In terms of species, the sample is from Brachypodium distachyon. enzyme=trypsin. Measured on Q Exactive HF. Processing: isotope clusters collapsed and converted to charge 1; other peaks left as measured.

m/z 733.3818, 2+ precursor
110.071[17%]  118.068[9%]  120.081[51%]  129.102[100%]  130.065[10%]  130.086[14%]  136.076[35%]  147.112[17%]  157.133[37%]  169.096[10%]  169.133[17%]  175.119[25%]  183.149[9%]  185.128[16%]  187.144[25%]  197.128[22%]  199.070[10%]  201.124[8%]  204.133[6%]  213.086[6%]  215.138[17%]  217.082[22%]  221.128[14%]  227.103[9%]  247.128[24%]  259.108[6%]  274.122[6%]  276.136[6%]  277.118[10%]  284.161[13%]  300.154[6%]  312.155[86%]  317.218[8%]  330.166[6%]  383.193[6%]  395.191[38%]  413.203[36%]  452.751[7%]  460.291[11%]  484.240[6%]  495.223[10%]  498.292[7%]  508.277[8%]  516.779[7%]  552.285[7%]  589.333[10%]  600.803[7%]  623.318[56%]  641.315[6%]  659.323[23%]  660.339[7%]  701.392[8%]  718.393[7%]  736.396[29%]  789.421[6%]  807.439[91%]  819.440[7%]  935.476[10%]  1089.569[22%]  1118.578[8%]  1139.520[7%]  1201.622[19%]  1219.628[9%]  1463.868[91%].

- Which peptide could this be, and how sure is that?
  AIKFEFAPVDTID
Certainty: confident, 99%
Other candidates: none

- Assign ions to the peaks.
  y2 = 247.128; y6 = 659.323; y11^2 = 641.315; b2 = 185.128; b4 = 460.291; b5 = 589.333; b6 = 736.396; b7 = 807.439; b8^2 = 452.751; b10 = 1118.578; b11 = 1219.628; y3-H2O = 330.166; b6-H2O = 718.393; b7-H2O = 789.421; b11-H2O = 1201.622; a2 = 157.133; int. PVD = 312.155; int. APVD = 383.193; int. PVDT = 413.203; int. FEFA = 495.223; Imm-F = 120.081

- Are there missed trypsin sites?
  Total missed: 1 (after K3).

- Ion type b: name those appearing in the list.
  b2, b4, b5, b6, b7, b8, b10 and b11.

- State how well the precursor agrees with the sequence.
  -0.7 ppm, based on a calculated m/z of 733.3823.

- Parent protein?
  Ribulose bisphosphate carboxylase large chain (rbcL, B3TN59), residues 464 to 476 (shared; other genes: 2).